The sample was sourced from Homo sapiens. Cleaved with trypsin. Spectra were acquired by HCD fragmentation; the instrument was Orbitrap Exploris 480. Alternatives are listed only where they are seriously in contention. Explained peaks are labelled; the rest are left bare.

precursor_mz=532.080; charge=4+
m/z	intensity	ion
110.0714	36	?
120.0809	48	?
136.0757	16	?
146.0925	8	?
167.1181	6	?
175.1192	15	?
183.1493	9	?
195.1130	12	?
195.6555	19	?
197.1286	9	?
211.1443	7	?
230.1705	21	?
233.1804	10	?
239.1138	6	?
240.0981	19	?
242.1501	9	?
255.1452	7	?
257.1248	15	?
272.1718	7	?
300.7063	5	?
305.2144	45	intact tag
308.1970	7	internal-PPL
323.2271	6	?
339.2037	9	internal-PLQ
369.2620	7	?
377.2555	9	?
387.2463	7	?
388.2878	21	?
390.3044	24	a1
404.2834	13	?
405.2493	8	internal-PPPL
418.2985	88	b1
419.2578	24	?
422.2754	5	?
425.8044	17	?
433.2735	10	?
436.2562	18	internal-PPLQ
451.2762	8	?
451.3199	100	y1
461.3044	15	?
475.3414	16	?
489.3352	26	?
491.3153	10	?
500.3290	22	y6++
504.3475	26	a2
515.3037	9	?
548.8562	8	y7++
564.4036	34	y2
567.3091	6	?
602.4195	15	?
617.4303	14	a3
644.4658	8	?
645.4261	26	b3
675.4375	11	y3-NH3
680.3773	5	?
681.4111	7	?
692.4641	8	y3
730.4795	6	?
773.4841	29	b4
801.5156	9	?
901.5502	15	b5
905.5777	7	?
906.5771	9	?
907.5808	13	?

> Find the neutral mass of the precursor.
It is 2124.291 Da, since (m/z − 1.00728) × 4 gives that value.

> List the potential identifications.
(tmtpro)-INLQQQPPPLQIK(tmtpro) [99%]

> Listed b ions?
b1, b3, b4 and b5.